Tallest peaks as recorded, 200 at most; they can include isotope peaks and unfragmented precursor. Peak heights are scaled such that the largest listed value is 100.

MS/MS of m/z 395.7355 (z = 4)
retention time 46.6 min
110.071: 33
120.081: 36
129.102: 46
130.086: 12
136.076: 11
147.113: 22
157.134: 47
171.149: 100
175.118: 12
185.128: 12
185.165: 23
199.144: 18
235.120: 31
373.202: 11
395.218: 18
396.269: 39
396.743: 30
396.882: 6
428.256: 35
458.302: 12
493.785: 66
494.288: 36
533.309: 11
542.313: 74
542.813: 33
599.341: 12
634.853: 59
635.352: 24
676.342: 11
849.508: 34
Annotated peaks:
- y1 +K, 147.113
- y8, 849.508
- y9(2+) +H, 493.785
- y10(2+) +P, 542.313
- y12(2+) +AN, 634.853
- b2 +VV, 199.144
- y1-18, 129.102
- y1-17, 130.086
- a2, 171.149
- internal LA-28, 157.134
- internal LA, 185.128
- internal PH, 235.120
- imm(H), 110.071
- y9(2+) 13C, 494.288
- y10(2+) 13C, 542.813
- y12(2+) 13C, 635.352
Putative peptide: VVLANPHGLHARPAK
Probability: 99%
Molecular formula: C71H118N24O17 | Monoisotopic mass: 1578.9107 Da | Precursor error: +1.4 ppm | Matched intensity: 71% | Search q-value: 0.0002 | Taxon: Pseudomonas putida

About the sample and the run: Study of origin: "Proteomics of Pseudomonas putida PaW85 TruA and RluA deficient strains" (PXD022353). The specimen is from Pseudomonas putida KT2440. Sample conditions: strain: PaW85 (KT2440 isogenic); material: whole cells; genotype: truA deletion; medium: M9 glucose + casamino acids; time: mid-log phase. Proteins were cut into peptides with trypsin. Instrument | LTQ Orbitrap XL.